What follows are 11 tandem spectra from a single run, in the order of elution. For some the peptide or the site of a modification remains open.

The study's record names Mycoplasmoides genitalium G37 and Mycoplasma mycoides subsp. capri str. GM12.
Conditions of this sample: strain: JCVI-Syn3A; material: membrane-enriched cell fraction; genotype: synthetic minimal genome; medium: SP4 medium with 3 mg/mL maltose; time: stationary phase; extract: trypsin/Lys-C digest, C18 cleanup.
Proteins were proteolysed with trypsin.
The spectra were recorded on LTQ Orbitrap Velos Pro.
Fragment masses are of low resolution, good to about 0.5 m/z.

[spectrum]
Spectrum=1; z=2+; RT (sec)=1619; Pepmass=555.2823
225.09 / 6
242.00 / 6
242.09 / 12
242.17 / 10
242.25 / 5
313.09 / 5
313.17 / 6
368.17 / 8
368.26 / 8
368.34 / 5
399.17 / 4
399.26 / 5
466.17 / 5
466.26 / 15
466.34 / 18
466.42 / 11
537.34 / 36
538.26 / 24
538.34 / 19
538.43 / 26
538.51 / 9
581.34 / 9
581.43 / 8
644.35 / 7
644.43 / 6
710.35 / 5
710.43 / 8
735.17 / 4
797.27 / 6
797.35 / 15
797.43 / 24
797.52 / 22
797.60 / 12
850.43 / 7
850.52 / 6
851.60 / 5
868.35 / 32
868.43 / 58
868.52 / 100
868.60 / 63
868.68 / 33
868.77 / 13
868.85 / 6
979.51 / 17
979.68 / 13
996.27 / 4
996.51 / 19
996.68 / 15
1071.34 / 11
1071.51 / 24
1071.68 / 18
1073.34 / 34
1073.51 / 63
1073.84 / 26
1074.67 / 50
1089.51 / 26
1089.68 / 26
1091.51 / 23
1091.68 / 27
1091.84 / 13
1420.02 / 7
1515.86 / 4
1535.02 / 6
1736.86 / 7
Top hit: LQASEDYRK
Reliability: 0.90
PTMs: none; Backbone bonds with an ion: 6 of 8; Residues the ladder does not order: Y7-K9
Assignments: 466.34 [y3], 581.34 [y4], 710.43 [y5], 797.43 [y6], 399.26 [y6(2+)], 868.52 [y7], 996.51 [y8], 242.09 [b2], 313.17 [b3], 644.35 [b6], 850.43 [y7-H2O], 979.51 [y8-NH3], 225.09 [b2-NH3]

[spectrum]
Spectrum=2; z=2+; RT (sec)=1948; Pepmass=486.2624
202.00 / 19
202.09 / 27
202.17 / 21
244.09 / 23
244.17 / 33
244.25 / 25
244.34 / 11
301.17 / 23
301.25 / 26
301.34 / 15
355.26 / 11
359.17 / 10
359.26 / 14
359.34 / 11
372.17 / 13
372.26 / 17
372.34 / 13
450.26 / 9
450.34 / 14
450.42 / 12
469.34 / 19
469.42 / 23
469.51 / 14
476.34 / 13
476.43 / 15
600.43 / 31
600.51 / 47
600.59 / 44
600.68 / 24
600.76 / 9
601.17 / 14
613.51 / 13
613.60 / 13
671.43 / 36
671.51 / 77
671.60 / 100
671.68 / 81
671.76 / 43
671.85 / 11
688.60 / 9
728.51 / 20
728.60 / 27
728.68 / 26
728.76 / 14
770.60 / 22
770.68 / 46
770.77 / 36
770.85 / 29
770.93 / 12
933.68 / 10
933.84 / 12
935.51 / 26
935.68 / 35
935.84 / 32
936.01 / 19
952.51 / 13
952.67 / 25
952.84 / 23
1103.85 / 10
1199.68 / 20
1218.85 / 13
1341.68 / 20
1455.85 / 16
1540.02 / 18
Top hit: SNVALQDPK
Reliability: 0.70
Assignments: 244.17 [y2], 359.26 [y3], 600.51 [y5], 671.60 [y6], 770.68 [y7], 202.09 [b2], 301.25 [b3], 372.26 [b4], 613.51 [b6], 728.60 [b7], 469.42 [y4-H2O], 355.26 [b4-NH3]

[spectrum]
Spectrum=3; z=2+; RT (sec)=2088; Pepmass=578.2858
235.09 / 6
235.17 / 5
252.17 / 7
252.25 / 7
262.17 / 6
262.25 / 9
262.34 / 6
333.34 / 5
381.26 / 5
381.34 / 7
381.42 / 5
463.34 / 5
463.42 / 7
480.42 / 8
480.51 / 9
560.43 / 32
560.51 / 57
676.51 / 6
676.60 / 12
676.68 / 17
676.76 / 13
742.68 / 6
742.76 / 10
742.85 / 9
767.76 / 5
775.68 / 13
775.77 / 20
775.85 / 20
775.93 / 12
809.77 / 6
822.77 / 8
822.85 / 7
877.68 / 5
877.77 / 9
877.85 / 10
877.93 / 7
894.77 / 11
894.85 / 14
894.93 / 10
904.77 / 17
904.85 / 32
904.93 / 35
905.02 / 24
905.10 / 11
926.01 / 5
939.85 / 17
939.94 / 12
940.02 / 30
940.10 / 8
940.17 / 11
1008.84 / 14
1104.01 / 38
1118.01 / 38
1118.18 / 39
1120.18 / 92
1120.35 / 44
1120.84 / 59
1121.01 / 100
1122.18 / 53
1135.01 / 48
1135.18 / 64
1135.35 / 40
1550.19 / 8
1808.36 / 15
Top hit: NHEVLSVDDK
Reliability: 0.35
Assignments: 262.34 [y2], 676.68 [y6], 775.77 [y7], 904.93 [y8], 381.42 [b3], 480.51 [b4], 894.85 [b8], 463.42 [b4-NH3], 877.85 [b8-NH3]

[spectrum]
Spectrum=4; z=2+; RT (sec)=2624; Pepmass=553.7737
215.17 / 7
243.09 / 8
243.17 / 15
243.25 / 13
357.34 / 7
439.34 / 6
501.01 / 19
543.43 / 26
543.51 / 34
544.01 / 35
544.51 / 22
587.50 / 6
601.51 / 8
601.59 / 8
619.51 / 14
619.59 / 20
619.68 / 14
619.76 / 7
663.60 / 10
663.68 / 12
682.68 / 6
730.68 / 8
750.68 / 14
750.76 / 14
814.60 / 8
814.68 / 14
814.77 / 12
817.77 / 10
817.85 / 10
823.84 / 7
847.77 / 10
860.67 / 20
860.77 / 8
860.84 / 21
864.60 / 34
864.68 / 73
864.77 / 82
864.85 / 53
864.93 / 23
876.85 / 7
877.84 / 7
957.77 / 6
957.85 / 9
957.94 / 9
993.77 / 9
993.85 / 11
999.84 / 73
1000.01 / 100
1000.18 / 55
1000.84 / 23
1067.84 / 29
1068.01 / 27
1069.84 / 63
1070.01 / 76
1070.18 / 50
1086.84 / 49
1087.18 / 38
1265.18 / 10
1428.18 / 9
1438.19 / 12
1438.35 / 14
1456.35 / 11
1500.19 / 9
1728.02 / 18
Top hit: IENMIEETK
Reliability: 0.75
Assignments: 619.59 [y5], 750.76 [y6], 864.77 [y7], 993.85 [y8], 243.25 [b2], 357.34 [b3], 601.51 [b5], 730.68 [b6]

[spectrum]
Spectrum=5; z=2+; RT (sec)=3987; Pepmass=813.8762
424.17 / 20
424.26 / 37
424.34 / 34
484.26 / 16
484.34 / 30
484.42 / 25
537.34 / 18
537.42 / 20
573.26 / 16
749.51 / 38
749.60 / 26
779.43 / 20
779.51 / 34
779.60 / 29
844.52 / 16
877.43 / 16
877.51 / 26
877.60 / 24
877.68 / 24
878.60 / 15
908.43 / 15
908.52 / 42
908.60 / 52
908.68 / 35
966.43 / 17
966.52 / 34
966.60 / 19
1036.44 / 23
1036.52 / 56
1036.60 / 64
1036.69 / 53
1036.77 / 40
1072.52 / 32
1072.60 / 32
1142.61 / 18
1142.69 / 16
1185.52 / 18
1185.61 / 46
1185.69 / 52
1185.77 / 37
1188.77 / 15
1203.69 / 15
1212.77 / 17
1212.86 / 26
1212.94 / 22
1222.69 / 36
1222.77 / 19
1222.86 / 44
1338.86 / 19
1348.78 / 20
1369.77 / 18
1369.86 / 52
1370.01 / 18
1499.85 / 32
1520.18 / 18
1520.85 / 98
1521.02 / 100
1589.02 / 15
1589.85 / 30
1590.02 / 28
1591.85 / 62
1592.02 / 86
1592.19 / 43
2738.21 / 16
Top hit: EQFWQENQIYNK
Reliability: 0.90
PTMs: none; Backbone bonds with an ion: 8 of 11; Residues the ladder does not order: N7-Q8, Y10-K12
Assignments: 424.26 [y3], 537.42 [y4], 779.51 [y6], 908.60 [y7], 1036.60 [y8], 1222.86 [y9], 1369.86 [y10], 749.51 [y11(2+)], 1203.69 [b9], 573.26 [b4-H2O], 1072.60 [b8-H2O], 1185.69 [b9-H2O], 1348.78 [b10-H2O]

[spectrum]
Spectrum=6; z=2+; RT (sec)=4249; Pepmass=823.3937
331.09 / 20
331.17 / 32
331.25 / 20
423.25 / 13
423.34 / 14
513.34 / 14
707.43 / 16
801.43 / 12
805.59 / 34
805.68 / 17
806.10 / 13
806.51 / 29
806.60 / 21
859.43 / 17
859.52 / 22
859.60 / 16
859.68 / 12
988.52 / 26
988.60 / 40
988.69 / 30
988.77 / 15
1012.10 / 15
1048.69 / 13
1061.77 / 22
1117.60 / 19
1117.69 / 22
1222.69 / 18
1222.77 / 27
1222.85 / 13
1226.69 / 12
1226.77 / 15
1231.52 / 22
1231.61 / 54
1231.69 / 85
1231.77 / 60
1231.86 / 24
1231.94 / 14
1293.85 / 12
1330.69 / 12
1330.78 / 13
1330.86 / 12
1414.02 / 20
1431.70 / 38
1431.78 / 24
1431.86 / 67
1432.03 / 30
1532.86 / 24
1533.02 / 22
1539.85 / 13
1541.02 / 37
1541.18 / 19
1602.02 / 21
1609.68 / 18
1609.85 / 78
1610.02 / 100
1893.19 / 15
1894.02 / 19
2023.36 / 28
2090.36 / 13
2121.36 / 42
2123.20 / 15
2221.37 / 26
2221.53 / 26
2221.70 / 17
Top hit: ITTVNEEC[Carbamidomethyl]FEYIK
Reliability: 0.90
PTMs: carbamidomethylation on C8; Backbone bonds with an ion: 8 of 12; Residues the ladder does not order: C8-E10, Y11-K13
Assignments: 423.34 [y3], 859.52 [y6], 988.60 [y7], 1117.69 [y8], 1231.69 [y9], 1330.78 [y10], 1431.86 [y11], 1532.86 [y12]

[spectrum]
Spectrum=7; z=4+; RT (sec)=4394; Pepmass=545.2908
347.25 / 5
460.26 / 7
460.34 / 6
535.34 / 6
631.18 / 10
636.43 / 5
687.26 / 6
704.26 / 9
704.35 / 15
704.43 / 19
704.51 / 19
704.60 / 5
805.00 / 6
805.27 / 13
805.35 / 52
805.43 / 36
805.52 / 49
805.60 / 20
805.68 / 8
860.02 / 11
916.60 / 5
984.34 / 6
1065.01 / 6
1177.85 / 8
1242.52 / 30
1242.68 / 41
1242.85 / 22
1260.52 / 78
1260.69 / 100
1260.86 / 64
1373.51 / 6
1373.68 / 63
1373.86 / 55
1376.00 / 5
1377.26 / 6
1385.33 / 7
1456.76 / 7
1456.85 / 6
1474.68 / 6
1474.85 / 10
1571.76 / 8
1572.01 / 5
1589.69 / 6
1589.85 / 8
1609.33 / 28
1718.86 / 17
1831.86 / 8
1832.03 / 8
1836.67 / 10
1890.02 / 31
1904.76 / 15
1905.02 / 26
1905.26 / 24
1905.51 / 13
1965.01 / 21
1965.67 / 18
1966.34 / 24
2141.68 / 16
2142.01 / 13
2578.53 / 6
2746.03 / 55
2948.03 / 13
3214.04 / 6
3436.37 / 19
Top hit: [Carbamidomethyl]-VVHGGEISHSSIITDEILSK
Reliability: 0.20
Also possible: VVH[Carbamidomethyl]GGEISHSSIITDEILSK, probability 0.10
Assignments, assuming the first: 347.25 [y3], 460.26 [y4], 704.43 [y6], 805.35 [y7], 636.43 [b6], 1260.69 [b12], 631.18 [b12(2+)], 1373.68 [b13], 1474.85 [b14], 1589.85 [b15], 1718.86 [b16], 860.02 [b16(2+)], 1832.03 [b17], 916.60 [b17(2+)], 1905.02 [y18-H2O], 1242.68 [b12-H2O], 1456.76 [b14-H2O], 1571.76 [b15-H2O]

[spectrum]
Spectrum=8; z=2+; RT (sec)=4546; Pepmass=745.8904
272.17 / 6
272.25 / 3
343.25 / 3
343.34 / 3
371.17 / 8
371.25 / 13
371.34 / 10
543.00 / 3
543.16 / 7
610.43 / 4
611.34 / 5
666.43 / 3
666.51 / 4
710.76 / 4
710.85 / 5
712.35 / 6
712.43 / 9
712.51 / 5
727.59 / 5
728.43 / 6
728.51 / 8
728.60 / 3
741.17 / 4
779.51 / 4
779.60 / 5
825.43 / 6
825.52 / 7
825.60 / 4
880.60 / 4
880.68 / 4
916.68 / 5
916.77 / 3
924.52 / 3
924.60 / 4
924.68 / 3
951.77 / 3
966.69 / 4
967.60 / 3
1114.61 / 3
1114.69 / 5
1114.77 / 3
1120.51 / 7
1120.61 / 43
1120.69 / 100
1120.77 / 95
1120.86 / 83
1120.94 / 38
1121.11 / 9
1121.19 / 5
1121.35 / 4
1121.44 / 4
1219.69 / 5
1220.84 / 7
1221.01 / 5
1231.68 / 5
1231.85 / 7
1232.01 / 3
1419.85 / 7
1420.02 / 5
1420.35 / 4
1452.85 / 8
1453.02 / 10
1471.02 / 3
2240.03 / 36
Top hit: GDVVPVVITAYDDK
Reliability: 0.90
PTMs: none; Backbone bonds with an ion: 8 of 13; Residues the ladder does not order: G1-V3, P5-V6, D12-K14
Assignments: 611.34 [y5], 712.43 [y6], 825.52 [y7], 924.60 [y8], 1120.69 [y10], 1219.69 [y11], 610.43 [y11(2+)], 272.17 [b3], 371.25 [b4], 666.51 [b7], 779.60 [b8], 880.60 [b9], 951.77 [b10], 1114.69 [b11], 343.25 [a4]

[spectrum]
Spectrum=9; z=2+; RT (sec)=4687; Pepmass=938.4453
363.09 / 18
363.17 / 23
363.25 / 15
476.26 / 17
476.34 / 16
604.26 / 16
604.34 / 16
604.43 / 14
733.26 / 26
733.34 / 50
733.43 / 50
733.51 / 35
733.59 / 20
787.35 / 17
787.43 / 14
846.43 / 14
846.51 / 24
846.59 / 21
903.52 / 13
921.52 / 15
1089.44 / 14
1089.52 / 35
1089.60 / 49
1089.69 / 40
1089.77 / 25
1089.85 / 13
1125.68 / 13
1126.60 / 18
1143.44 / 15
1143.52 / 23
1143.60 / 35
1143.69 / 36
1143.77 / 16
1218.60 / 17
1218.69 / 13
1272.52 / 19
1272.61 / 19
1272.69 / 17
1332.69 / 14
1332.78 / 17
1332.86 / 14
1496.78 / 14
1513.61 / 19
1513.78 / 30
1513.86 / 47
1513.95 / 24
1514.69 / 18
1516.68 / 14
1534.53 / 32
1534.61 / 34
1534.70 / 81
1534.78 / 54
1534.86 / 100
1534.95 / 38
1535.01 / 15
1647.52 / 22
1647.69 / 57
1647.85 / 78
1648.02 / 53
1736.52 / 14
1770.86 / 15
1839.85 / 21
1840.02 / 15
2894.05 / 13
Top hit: DLISDNEDQIQ[Deamidated]QITDK
Reliability: 0.98
PTMs: deamidation on Q11; Backbone bonds with an ion: 10 of 15; Residues the ladder does not order: D1-L2, S4-D5, D8-Q9, T14-K16
Assignments: 363.17 [y3], 476.26 [y4], 604.26 [y5], 733.43 [y6], 846.51 [y7], 1089.60 [y9], 1218.60 [y10], 1332.78 [y11], 1534.86 [y13], 1647.85 [y14], 787.35 [b7], 1143.69 [b10], 1272.61 [b11], 1513.86 [b13], 1516.68 [y13-H2O], 1125.68 [b10-H2O], 1126.60 [b10-NH3], 1496.78 [b13-NH3]

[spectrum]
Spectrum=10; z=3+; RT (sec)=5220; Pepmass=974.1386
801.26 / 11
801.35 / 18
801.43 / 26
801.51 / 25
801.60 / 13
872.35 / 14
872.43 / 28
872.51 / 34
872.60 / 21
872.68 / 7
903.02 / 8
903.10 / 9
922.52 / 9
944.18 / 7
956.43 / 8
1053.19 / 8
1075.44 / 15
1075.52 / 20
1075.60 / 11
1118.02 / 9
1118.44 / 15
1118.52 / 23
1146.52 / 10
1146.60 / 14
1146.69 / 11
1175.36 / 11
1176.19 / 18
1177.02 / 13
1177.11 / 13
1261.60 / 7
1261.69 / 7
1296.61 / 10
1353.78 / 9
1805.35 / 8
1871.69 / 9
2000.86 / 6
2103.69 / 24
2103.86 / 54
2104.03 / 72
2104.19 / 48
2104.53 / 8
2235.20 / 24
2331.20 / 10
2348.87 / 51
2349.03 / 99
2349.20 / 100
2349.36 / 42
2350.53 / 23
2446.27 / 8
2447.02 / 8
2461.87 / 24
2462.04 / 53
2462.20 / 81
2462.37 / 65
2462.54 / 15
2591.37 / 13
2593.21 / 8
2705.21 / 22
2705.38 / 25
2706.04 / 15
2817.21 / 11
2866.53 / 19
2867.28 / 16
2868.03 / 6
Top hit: not identified

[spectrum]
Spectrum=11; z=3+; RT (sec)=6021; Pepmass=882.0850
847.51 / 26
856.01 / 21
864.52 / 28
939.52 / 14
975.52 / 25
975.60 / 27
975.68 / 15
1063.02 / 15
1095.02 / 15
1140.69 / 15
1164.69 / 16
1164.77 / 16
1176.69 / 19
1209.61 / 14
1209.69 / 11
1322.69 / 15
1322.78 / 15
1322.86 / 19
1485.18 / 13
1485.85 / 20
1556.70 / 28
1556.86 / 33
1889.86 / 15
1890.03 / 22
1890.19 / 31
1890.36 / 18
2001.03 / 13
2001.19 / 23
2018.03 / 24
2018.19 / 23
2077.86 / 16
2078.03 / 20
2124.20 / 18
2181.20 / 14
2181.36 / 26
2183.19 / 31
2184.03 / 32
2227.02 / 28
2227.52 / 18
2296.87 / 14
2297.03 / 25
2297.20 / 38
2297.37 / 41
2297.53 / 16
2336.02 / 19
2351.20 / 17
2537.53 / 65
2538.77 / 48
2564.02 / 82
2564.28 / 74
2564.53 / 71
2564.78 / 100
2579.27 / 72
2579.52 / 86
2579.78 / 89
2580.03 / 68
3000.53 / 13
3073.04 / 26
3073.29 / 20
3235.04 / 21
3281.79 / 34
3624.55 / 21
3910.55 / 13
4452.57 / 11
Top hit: [Carbamidomethyl]-FASPNYDDLEIYALNDGDIINSK
Reliability: 0.40
Assignments: 975.60 [y9], 1322.86 [y12], 1209.61 [b10], 1485.85 [b12], 1556.86 [b13], 2297.37 [b20], 1890.03 [y17-H2O], 2351.20 [y21-H2O], 939.52 [a8]